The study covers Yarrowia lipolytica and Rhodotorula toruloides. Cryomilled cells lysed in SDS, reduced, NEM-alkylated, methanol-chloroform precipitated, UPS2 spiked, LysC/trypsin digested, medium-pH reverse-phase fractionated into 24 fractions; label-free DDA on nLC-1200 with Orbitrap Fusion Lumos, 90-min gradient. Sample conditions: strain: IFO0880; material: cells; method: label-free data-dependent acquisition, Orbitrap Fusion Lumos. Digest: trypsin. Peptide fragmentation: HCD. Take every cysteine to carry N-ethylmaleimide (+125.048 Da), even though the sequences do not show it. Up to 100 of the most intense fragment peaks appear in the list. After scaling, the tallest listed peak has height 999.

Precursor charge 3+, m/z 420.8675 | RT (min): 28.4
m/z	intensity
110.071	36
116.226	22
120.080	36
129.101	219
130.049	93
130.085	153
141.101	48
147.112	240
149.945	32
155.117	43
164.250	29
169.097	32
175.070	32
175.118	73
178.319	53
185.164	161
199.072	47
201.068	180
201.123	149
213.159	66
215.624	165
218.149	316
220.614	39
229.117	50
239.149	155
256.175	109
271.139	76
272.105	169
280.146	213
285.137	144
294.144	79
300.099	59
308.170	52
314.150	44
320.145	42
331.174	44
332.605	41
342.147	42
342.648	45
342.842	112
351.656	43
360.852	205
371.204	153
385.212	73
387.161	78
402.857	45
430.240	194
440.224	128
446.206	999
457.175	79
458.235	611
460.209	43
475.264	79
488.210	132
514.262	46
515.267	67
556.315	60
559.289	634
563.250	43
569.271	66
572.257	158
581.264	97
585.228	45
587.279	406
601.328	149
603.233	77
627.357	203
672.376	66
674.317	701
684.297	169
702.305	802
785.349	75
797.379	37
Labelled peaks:
b2-NH3++	120.080
y1-H2O	129.101
y1-NH3	130.085
y1	147.112
y2-NH3	201.123
y2	218.149
b4-H2O++	220.614
internal-DL	229.117
b2-NH3	239.149
b2	256.175
internal-CA-CO	272.105
y4++	280.146
b5-H2O++	285.137
b5++	294.144
internal-CA	300.099
internal-LC	342.147
b6-H2O++	342.648
b6++	351.656
b3	371.204
a4	430.240
b4-H2O	440.224
y3	446.206
internal-DLC	457.175
b4	458.235
internal-RDSE	488.210
y4	559.289
b5-H2O	569.271
y9-H2O++	572.257
y9++	581.264
b5	587.279
y5	674.317
b6-H2O	684.297
b6	702.305
y6-H2O	785.349
b7-H2O	797.379
Plausible peptides:
  VRDSEDLCAK: secure
Modifications: only the fixed ones | Chemical formula: C51H85N15O20S | Calculated mass: 1259.5816 Da | Share of listed intensity explained: 73% | Backbone bonds with an ion: 9 of 9 | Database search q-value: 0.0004 | Precursor neutral mass: 1259.581 Da